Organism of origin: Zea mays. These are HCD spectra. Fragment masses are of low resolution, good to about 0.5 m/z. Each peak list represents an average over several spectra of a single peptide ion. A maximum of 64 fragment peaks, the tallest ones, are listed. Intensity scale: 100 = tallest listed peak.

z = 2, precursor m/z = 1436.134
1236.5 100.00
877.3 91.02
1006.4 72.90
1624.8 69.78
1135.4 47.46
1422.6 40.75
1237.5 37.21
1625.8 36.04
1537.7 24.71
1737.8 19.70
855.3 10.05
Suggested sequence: VENENSSESSAISDSVTEEANTDTTVR (confidence 0.90)
Intensity explained: 98%
Order taken from the database: V1-A11, S15-V16, A20-R27
Peaks accounted for:
1236.5 100.00 "y11"
877.3 91.02 "y8"
1006.4 72.90 "y9"
1624.8 69.78 "y15"
1135.4 47.46 "y10"
1422.6 40.75 "y13"
1237.5 37.21 "y11 isotope"
1625.8 36.04 "y15 isotope"
1537.7 24.71 "y14"
1737.8 19.70 "y16"
855.3 10.05 "unassigned"